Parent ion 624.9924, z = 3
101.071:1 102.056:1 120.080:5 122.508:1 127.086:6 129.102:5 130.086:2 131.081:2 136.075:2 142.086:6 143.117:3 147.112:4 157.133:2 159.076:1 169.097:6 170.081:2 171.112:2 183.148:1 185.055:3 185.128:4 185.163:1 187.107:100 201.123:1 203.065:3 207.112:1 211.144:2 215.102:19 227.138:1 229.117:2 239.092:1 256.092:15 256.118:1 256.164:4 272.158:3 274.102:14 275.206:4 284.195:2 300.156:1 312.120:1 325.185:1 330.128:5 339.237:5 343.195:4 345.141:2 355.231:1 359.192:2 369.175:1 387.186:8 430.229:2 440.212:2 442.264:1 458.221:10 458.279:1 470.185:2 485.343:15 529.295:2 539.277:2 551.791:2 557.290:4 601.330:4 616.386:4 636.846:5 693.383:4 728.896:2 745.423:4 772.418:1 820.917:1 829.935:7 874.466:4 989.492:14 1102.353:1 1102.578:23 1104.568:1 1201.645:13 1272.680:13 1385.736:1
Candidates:
#1 DVDSALAVLDEEMPIKK: 0.99
Elemental formula: C81H137N19O29S | Calculated monoisotopic mass: 1871.9550 Da | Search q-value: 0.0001 | Precursor neutral mass: 1871.955 Da
What each peak is:
mz,ion
187.107,a2
1102.578,y9
215.102,b2
256.092,internal-DSA-H2O
485.343,y4
989.492,y8
274.102,internal-DSA
1201.645,y10
1272.680,y11
387.186,internal-DSAL
829.935,y15++
129.102,y1-H2O
330.128,b3
636.846,y11++
339.237,internal-PIK
874.466,y7
616.386,y5
275.206,y2
343.195,internal-SALA
693.383,y12++
185.128,internal-AL
147.112,y1
745.423,y6
256.164,internal-ALA
601.330,y10++
272.158,internal-SAL
185.055,internal-DS-H2O
203.065,internal-DS
143.117,internal-AV-CO
551.791,y9++
130.086,y1-NH3
171.112,internal-AV
211.144,internal-PI
229.117,internal-LD
284.195,internal-LAV
470.185,b5-H2O
157.133,internal-AL-CO
131.081,internal-SA-CO
772.418,y14++
159.076,internal-SA
183.148,internal-PI-CO
201.123,internal-LD-CO
312.120,b3-H2O
355.231,internal-ALAV
102.056,E immonium

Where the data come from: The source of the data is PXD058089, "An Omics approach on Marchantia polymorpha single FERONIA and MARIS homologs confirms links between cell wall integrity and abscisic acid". The specimen is from Marchantia polymorpha. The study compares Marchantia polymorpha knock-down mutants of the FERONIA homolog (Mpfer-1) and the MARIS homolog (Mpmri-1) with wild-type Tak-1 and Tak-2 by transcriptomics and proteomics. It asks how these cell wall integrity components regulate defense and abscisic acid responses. Sample details: run type: fraction series; material: thallus with rhizoids; pooled conditions: Tak-1, Tak-2, Mpfer-1, Mpmri-1; extract: strong cation exchange fractionation; fraction: SCX fraction 5. Digest: trypsin. Peptides were fragmented with HCD and the spectra were recorded on Q Exactive Plus.